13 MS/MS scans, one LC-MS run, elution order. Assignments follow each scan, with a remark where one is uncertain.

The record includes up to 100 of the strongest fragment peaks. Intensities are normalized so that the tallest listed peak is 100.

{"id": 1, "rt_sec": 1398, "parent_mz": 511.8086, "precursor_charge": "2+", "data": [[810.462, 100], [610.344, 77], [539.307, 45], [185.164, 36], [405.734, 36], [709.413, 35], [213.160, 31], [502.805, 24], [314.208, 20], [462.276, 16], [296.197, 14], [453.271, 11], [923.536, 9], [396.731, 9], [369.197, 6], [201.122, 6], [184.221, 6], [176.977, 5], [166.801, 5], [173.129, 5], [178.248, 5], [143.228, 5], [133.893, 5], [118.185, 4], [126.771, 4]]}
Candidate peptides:
#1 VLTVAGLGHR (prob. 0.99)
Bonds covered: 6 of 9
Residues the ladder does not order: G6-L7, G8-R10
Marked peaks: y8 = 810.46, y6 = 610.34, y5 = 539.31, a2 = 185.16, y8^2 = 405.73, y7 = 709.41, b2 = 213.16, prec-H2O^2 = 502.81, b3 = 314.21, y9^2 = 462.28, b3-H2O = 296.20, y9-H2O^2 = 453.27, y9 = 923.54, y8-H2O^2 = 396.73, y3 = 369.20, internal-TV = 201.12, internal-TV-CO = 173.13

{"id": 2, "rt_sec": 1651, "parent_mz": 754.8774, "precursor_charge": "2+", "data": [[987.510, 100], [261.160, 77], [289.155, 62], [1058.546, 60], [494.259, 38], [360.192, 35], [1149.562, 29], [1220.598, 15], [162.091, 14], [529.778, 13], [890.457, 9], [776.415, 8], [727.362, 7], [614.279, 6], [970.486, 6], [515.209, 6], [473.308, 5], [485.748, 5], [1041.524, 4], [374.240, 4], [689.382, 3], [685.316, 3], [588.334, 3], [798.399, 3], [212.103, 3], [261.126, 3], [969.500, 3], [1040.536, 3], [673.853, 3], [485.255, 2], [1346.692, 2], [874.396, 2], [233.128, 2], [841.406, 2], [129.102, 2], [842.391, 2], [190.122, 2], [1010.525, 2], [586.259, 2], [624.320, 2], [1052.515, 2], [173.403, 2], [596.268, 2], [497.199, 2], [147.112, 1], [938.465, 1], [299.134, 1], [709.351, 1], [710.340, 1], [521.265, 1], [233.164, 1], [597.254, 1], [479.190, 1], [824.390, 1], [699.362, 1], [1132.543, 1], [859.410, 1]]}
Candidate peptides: not identified

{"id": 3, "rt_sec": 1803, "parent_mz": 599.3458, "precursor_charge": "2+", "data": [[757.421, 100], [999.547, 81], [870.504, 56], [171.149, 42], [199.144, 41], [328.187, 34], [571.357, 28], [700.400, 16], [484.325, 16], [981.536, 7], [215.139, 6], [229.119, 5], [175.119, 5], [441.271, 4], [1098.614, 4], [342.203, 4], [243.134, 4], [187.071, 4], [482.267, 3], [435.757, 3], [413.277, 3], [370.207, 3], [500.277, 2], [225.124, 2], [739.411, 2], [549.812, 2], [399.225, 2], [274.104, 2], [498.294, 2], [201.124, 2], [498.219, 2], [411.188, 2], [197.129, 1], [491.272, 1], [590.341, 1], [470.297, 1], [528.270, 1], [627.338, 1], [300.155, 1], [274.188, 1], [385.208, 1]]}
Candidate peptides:
#1 VVELGQ[Deamidated]SPLVR (prob. 0.99)
Bonds covered: 9 of 10
Residues the ladder does not order: P8-L9
Marked peaks: y7 = 757.42, y9 = 999.55, y8 = 870.50, a2 = 171.15, b2 = 199.14, b3 = 328.19, y5 = 571.36, y6 = 700.40, y4 = 484.33, y9-H2O = 981.54, internal-EL-CO = 215.14, internal-VE = 229.12, y1 = 175.12, b4 = 441.27, y10 = 1098.61, internal-VEL = 342.20, internal-EL = 243.13, internal-GQ[Deamidated] = 187.07, y8^2 = 435.76, a4 = 413.28, y7-H2O^2 = 370.21, y9^2 = 500.28, internal-EL-H2O = 225.12, y7-H2O = 739.41, y10^2 = 549.81, internal-VELG = 399.23, internal-GQ[Deamidated]S = 274.10, b5 = 498.29, internal-VE-CO = 201.12, y9-H2O^2 = 491.27, prec-H2O^2 = 590.34, a5 = 470.30, b6 = 627.34, internal-ELG = 300.16, y2 = 274.19

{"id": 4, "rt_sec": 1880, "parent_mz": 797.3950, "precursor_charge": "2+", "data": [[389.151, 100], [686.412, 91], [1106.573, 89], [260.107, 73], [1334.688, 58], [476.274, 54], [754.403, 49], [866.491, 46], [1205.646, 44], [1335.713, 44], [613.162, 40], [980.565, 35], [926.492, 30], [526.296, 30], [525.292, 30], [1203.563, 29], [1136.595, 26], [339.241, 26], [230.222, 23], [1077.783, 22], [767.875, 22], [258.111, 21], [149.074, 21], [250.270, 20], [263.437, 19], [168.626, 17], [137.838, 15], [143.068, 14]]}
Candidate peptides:
#1 MQEVYQEPIKESL (prob. 0.90)
Bonds covered: 5 of 12
Residues the ladder does not order: M1-Q2, Y5-E7, P8-I9, K10-L13
Marked peaks: b3 = 389.15, y6 = 686.41, y9 = 1106.57, b2 = 260.11, y11 = 1334.69, y4 = 476.27, y10 = 1205.65, y8-NH3 = 926.49, internal-PIK = 339.24, internal-QE = 258.11

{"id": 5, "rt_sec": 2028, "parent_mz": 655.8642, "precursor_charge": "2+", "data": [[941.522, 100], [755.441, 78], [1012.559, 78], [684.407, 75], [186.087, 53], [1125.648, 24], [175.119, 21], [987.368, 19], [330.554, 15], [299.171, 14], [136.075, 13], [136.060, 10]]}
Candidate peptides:
#1 GQIAWAPVIAER (prob. 0.99)
Bonds covered: 6 of 11
Residues the ladder does not order: G1-Q2, P7-E11
Marked peaks: y8 = 941.52, y7 = 755.44, y9 = 1012.56, y6 = 684.41, b2 = 186.09, y10 = 1125.65, y1 = 175.12, b3 = 299.17

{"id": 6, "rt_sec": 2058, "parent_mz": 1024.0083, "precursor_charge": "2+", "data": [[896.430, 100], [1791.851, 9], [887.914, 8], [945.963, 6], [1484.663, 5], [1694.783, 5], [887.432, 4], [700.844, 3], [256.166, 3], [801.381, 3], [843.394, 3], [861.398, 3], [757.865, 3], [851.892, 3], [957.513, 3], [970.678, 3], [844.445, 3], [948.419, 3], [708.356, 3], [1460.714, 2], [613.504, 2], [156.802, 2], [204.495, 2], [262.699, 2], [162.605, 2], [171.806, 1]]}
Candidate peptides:
#1 GVVPPIGAEAAHLGVDGDNSTA (prob. 0.60)
Marked peaks: y19^2 = 896.43, y19 = 1791.85, y19-NH3^2 = 887.91, y20^2 = 945.96, y16 = 1484.66, y18 = 1694.78, y19-H2O^2 = 887.43, b3 = 256.17, y10 = 948.42

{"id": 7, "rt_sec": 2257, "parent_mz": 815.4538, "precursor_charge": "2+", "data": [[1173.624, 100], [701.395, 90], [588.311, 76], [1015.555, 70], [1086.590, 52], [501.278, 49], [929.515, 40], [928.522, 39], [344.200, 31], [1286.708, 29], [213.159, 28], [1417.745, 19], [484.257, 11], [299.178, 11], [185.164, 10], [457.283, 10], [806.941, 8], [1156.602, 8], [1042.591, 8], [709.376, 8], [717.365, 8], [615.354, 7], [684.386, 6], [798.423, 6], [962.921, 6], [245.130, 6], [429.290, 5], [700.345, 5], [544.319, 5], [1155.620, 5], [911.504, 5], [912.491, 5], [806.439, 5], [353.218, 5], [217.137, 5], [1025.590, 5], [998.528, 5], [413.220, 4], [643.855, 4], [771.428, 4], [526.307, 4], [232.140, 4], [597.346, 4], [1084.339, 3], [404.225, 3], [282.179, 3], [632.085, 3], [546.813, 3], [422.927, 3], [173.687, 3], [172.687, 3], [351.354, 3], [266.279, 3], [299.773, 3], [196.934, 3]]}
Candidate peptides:
#1 VLMLSASNIISPATGR (prob. 0.99)
Bonds covered: 11 of 15
Residues the ladder does not order: V1-L2, N8-I9, A13-T14, G15-R16
Marked peaks: y12 = 1173.62, y7 = 701.40, y6 = 588.31, y10 = 1015.56, y11 = 1086.59, y5 = 501.28, b9 = 929.52, y9 = 928.52, b3 = 344.20, y13 = 1286.71, b2 = 213.16, y14 = 1417.75, y5-NH3 = 484.26, a2 = 185.16, b4 = 457.28, prec-NH3^2 = 806.94, y12-NH3 = 1156.60, b10 = 1042.59, y14^2 = 709.38, b6 = 615.35, b8-H2O = 798.42, internal-LM = 245.13, a4 = 429.29, b5 = 544.32, y12-H2O = 1155.62, b9-H2O = 911.50, b9-NH3 = 912.49, internal-LM-CO = 217.14, y10-NH3 = 998.53, y13^2 = 643.86, b5-H2O = 526.31, y2 = 232.14, b6-H2O = 597.35, y4 = 404.23

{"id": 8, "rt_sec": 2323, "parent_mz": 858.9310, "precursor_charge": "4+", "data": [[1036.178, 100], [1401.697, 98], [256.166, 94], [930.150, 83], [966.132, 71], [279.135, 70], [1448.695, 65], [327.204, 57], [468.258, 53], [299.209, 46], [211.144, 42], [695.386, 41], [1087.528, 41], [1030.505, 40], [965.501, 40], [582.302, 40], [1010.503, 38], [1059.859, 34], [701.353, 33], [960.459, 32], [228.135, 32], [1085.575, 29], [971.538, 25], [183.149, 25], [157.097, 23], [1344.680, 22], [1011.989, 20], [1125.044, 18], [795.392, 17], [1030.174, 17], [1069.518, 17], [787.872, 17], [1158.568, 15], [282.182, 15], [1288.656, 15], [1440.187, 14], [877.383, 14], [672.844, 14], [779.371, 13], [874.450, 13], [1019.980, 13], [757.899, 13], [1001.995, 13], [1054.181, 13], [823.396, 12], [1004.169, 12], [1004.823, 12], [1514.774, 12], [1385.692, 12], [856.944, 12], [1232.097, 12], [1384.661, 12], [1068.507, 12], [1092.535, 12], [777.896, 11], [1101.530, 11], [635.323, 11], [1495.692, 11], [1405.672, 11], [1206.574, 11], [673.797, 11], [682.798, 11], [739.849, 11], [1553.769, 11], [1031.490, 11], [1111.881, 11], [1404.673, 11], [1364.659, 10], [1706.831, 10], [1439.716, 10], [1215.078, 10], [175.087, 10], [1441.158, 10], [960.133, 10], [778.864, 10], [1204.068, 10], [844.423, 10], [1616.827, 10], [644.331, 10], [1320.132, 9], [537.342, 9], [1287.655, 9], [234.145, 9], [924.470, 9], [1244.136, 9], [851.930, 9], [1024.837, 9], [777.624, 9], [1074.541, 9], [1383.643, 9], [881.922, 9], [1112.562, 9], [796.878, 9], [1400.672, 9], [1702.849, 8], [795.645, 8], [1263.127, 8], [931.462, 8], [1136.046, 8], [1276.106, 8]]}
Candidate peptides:
#1 VGVAPLPTFSGHSYPGYSTIGGW[Oxidation]NLYINPHSK (prob. 0.90)
Bonds covered: 19 of 31
Residues the ladder does not order: P5-L6, P7-F9, S10-G11, H12-Y14, P15-Y17, S18-T19, L25-Y26, P29-H30, S31-K32
Marked peaks: y28^3 = 1036.18, y12 = 1401.70, b3 = 256.17, y26^3 = 966.13, y26^2 = 1448.70, b4 = 327.20, y4 = 468.26, a4 = 299.21, internal-PL = 211.14, y6 = 695.39, y5 = 582.30, y18^2 = 1010.50, y29^3 = 1059.86, y12^2 = 701.35, internal-NL = 228.14, y9 = 1085.58, y8 = 971.54, internal-PL-CO = 183.15, b2 = 157.10, y11 = 1344.68, internal-APL = 282.18, y26-NH3^2 = 1440.19, y11^2 = 672.84, y13^2 = 757.90, y18-NH3^2 = 1002.00, y13 = 1514.77, y12-NH3 = 1384.66, y10-H2O^2 = 635.32, y28^2 = 1553.77, y31^3 = 1111.88, y21^2 = 1204.07, y10^2 = 644.33, b6 = 537.34, y10 = 1287.66, y2 = 234.15, y16-H2O^2 = 924.47, y15^2 = 851.93, y15 = 1702.85, y23^2 = 1276.11

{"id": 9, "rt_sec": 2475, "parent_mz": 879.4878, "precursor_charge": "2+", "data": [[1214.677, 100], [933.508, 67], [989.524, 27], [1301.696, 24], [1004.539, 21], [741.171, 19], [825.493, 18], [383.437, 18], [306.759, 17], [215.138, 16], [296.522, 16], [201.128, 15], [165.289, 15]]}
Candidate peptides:
#1 ITELSPLAPLTPYGASK (prob. 0.90)
Bonds covered: 5 of 16
Residues the ladder does not order: I1-T2, E3-L4, P6-L7, P9-K17
Marked peaks: y12 = 1214.68, y9 = 933.51, y13 = 1301.70, y10 = 1004.54, b2 = 215.14

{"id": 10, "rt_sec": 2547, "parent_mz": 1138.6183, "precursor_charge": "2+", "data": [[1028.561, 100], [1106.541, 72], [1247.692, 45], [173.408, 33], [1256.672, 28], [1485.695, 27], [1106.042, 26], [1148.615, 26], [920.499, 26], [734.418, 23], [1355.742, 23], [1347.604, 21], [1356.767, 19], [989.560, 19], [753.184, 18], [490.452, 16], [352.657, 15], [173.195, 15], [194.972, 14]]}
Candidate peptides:
#1 IVLVDGHWVEVPPSASMLAVR picked at isotope +1 (prob. 0.90)
Bonds covered: 5 of 20
Residues the ladder does not order: I1-H7, P12-R21
Marked peaks: y10 = 1028.56, b11 = 1247.69, y12 = 1256.67, b10 = 1148.62, b8 = 920.50, b7 = 734.42, y13 = 1355.74

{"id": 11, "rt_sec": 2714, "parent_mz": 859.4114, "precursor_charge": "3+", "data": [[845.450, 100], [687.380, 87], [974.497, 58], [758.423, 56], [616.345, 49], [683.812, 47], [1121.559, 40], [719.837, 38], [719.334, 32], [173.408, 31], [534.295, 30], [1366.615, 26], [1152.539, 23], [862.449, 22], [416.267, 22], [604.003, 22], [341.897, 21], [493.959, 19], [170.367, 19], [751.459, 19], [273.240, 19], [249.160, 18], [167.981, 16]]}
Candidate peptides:
#1 YISGITSATEEMTAFQ[Deamidated]SAAAQ[Deamidated]AGIR (prob. 0.90)
Bonds covered: 9 of 24
Residues the ladder does not order: Y1-I5, T6-E11, M12-A14, A20-Q21, A22-R25
Marked peaks: y9 = 845.45, y7 = 687.38, y10 = 974.50, y8 = 758.42, y6 = 616.35, y11 = 1121.56, b5 = 534.30, b13-H2O = 1366.62, b11 = 1152.54, y4 = 416.27, a2 = 249.16

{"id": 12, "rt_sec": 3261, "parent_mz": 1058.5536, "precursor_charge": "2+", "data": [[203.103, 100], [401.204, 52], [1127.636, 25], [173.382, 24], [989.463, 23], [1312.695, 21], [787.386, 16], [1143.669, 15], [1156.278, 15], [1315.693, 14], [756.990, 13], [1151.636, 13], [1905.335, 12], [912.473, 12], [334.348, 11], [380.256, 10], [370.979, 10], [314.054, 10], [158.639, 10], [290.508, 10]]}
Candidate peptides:
#1 LTTNIFNPLISALGMEPTPS (prob. 0.60)
Marked peaks: y2 = 203.10, y4 = 401.20, y10 = 989.46, y13 = 1312.70

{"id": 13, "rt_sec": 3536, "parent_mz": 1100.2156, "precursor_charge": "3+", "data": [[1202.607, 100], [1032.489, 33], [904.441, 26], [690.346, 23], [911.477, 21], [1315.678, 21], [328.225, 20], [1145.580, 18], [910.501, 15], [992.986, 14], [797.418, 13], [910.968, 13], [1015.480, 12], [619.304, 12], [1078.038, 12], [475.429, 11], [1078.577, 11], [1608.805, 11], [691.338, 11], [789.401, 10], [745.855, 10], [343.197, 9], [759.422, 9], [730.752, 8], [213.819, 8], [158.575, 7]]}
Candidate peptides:
#1 DKVNPGSVILSGVM[Oxidation]MFEYLGLQDVADDITR (prob. 0.45)
#2 DKVNPGSVILSGVMM[Oxidation]FEYLGLQDVADDITR (prob. 0.45)
Too few site-determining ions to place the modification firmly.
Marked peaks (best match): y11 = 1202.61, y9 = 1032.49, y8 = 904.44, y6 = 690.35, b17^2 isotope = 911.48, y12 = 1315.68, y10 = 1145.58, b9 = 910.50, b8 = 797.42, b17^2 = 910.97, y9-NH3 = 1015.48, y5 = 619.30, y7 = 789.40, b3 = 343.20

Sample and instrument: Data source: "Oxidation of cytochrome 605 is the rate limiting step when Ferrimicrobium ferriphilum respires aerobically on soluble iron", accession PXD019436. The analysed material came from Ferrimicrobium acidiphilum DSM 19497. Recorded for this sample: strain: DSM 19497; material: cells. Enzyme used for proteolysis: trypsin. Precursors were fragmented using HCD; instrument: Orbitrap Fusion.